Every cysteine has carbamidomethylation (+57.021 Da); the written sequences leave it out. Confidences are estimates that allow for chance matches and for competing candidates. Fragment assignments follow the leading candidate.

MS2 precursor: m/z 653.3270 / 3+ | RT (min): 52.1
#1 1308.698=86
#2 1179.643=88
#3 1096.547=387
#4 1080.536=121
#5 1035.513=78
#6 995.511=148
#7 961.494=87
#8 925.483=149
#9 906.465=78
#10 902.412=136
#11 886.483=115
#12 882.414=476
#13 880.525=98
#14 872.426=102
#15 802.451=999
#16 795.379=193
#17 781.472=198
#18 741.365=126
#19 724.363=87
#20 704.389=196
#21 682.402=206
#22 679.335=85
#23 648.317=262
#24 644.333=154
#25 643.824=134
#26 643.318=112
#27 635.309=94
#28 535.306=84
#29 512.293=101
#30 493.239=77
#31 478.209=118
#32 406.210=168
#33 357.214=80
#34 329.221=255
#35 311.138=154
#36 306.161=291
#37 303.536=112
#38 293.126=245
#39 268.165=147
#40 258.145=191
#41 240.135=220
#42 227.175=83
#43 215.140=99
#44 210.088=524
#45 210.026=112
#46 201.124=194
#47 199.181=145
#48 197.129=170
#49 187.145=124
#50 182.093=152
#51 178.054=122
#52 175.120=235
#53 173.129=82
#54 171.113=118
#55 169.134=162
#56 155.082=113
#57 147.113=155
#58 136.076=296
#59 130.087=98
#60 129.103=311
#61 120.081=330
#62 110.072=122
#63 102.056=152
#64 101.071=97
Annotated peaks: 175.12 [y1] | 197.13 [b2-H2O] | 102.06 [Imm-E] | 902.41 [y7] | 643.82 [y11^2+ isotope] | 187.15 [a2] | 110.07 [Imm-H] | 643.32 [y11^2+] | 872.43 [y15^2+] | 215.14 [b2] | 724.36 [y6-H2O]
Proposed sequence: LTTDEIVNAVCLHTSER
Assignment confidence: probable
Modified residues: only the fixed ones | Theoretical neutral mass: 1956.9575 Da | Precursor mass error: +0.9 ppm | Explained intensity: 13% | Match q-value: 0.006 | Measured neutral mass: 1956.959 Da | Residues whose order the peaks leave open: L1-T2, T3-I6, V7-V10, C11-E16

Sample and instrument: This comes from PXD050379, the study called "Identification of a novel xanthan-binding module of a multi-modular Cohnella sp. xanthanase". Taxonomy: Cohnella sp. Culture supernatants in LDS buffer, short NuPAGE run, in-gel trypsin digestion; nanoLC C18 110 min gradient on Q Exactive HF-X, positive DDA HCD; MaxQuant LFQ. Sample details: strain: 56 VKM B-36720; genome: JAZDQE000000000; material: culture supernatant (secretome); extract: in-gel tryptic digest. Digest: trypsin. Fragmented using HCD.